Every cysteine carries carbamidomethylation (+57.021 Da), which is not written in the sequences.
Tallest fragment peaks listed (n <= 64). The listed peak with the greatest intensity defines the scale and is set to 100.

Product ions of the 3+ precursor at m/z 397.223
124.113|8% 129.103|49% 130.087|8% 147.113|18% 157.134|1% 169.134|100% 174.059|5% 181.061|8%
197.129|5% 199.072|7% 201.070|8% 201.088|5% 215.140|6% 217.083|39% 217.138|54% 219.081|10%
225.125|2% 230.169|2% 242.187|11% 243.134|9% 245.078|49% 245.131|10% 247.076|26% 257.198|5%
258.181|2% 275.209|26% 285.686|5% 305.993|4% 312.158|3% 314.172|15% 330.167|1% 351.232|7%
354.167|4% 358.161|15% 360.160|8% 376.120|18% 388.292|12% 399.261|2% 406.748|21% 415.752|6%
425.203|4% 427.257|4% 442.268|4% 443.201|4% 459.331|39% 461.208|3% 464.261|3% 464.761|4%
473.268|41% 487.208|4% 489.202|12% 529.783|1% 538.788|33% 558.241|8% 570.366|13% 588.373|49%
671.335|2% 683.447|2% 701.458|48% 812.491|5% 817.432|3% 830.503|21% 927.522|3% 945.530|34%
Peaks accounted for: 147.113 y1 +K, 275.209 y2 +K, 388.292 y3 +L, 459.331 y4 +A, 230.169 y4 2+, 588.373 y5 +E, 701.458 y6 +L, 351.232 y6 2+, 830.503 y7 +Q(deam), 415.752 y7 2+, 945.530 y8 +D, 473.268 y8 2+, 538.788 y9 2+ +M, 245.131 b2 +LM, 360.160 b3 +D, 489.202 b4 +Q(deam), 129.103 y1-H2O, 130.087 y1-NH3, 257.198 y2-H2O, 258.181 y2-NH3, 570.366 y5-H2O, 285.686 y5-H2O 2+, 683.447 y6-H2O, 812.491 y7-H2O, 406.748 y7-H2O 2+, 927.522 y8-H2O, 464.261 y8-H2O 2+, 529.783 y9-H2O 2+, 217.138 a2, 461.208 a4, 201.088 int. EA, 215.140 int. Q(deam)L-CO, 217.083 int. DQ(deam)-CO, 219.081 int. MD-CO, 242.187 int. LK, 243.134 int. Q(deam)L, 245.078 int. DQ(deam), 247.076 int. MD, 314.172 int. LEA, 358.161 int. DQ(deam)L, 376.120 int. MDQ(deam), 427.257 int. LEAL, 442.268 int. EALK, 487.208 int. DQ(deam)LE
Peptide call: LMDQ(deam)LEALKK (0.99)
Modifications: deamidation on Q4
Elemental formula: C52H92N12O17S
Theoretical neutral mass: 1188.6424 Da
Protein: Vacuolar protein sorting-associated protein VTA1 homolog (VTA1, Q9NP79)
Residues: 63-72
Organism: Homo sapiens
Measured neutral mass: 1188.647 Da

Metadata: The biological source of the sample is Homo sapiens. Cleaved with trypsin. Fragmentation: HCD.